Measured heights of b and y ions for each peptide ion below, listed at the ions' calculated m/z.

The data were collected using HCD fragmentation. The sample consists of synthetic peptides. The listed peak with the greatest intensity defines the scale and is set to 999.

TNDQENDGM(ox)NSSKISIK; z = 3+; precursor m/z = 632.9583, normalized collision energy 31
147.113 379 y1+
216.098 728 b2+
260.197 143 y2+
331.125 452 b3+
347.229 560 y3+
381.740 25 y7++
438.761 72 y8++
459.183 76 b4+
460.313 233 y4+
512.279 27 y9++
540.790 470 y10++
588.226 25 b5+
588.408 93 y5+
598.303 245 y11++
655.324 667 y12++
675.440 189 y6+
719.846 773 y13++
762.472 161 y7+
783.875 353 y14++
841.388 999 y15++
876.515 213 y8+
898.410 132 y16++
1023.550 34 y9+
1080.572 154 y10+
1195.599 62 y11+
1309.642 77 y12+

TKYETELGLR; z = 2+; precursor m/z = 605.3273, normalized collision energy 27
175.119 26 y1+
230.150 348 b2+
288.203 5 y2+
345.224 41 y3+
393.213 103 b3+
458.309 49 y4+
490.756 8 y8++
522.256 42 b4+
554.803 140 y9++
587.351 51 y5+
623.304 13 b5+
688.399 163 y6+
752.346 13 b6+
817.441 264 y7+
865.430 12 b7+
922.452 4 b8+
980.505 999 y8+
1035.536 9 b9+
1108.600 3 y9+

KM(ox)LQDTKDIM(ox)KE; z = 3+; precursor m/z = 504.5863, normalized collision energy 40
148.060 999 y1+
195.114 386 b3++
276.138 200 b2+
276.155 409 y2+
389.222 122 b3+
390.202 126 y6++
423.191 260 y3+
440.726 294 y7++
488.742 233 b8++
536.275 183 y4+
545.284 82 b9++
562.269 60 y9++
618.802 130 b10++
618.811 130 y10++
632.307 325 b5+
651.302 437 y5+
733.355 93 b6+
779.397 154 y6+
880.444 67 y7+
976.477 72 b8+

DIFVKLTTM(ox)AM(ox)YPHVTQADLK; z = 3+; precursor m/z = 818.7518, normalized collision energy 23
147.113 210 y1+
229.118 82 b2+
260.197 999 y2+
376.187 379 b3+
475.255 199 b4+
504.777 288 y9++
586.309 62 y10++
642.322 75 b11++
675.367 101 y6+
695.345 61 y12++
716.434 192 b6+
817.482 77 b7+
869.911 399 y15++
890.444 74 b15++
926.453 649 y16++
990.500 388 y17++
1008.547 350 y9+
1040.034 188 y18++
1040.516 97 b18++
1098.029 988 b19++
1154.571 185 b20++
1171.611 75 y10+

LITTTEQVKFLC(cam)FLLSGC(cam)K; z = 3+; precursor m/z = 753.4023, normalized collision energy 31
147.113 87 y1+
227.175 382 b2+
307.143 38 y2+
328.223 31 b3+
364.165 105 y3+
451.197 230 y4+
564.281 181 y5+
677.365 119 y6+
686.859 26 y11++
736.394 36 y12++
800.423 37 y13++
824.433 134 y7+
864.944 85 y14++
915.468 176 y15++
965.992 194 y16++
984.464 151 y8+
1016.516 999 y17++
1097.548 88 y9+
1244.617 175 y10+
1372.712 69 y11+
1471.780 26 y12+

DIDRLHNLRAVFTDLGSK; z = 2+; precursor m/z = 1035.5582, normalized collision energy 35
147.113 248 y1+
229.118 187 b2+
234.145 131 y2+
291.166 255 y3+
344.145 45 b3+
404.250 180 y4+
500.246 158 b4+
519.277 57 y5+
567.312 93 b9++
602.831 37 b10++
613.330 38 b5+
620.325 79 y6+
652.365 37 b11++
729.397 42 y13++
750.389 99 b6+
767.393 145 y7+
776.423 263 b13++
833.937 999 b14++
863.989 198 y15++
866.462 38 y8+
962.505 112 b17++
977.516 37 b8+
978.045 130 y17++

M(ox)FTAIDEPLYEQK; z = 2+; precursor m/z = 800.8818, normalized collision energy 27
147.113 313 y1+
295.111 999 b2+
389.211 257 y6++
396.159 216 b3+
467.196 181 b4+
567.277 199 y4+
777.414 600 y6+
906.457 286 y7+
1021.484 889 y8+
1134.568 581 y9+
1205.605 535 y10+
1306.652 422 y11+

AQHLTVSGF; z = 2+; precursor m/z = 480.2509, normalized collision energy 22
166.086 999 y1+
200.103 16 b2+
223.108 932 y2+
310.140 540 y3+
325.685 4 b6++
337.162 79 b3+
369.201 30 b7++
397.711 107 b8++
409.208 90 y4+
444.732 4 y8++
450.246 179 b4+
510.256 41 y5+
551.294 231 b5+
650.362 510 b6+
737.394 573 b7+
760.399 30 y7+
794.416 465 b8+

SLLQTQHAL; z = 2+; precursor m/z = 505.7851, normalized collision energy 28
132.102 300 y1+
201.123 918 b2+
314.207 177 b3+
340.198 344 y3+
405.727 230 y7++
569.304 633 y5+
697.363 475 y6+
810.447 999 y7+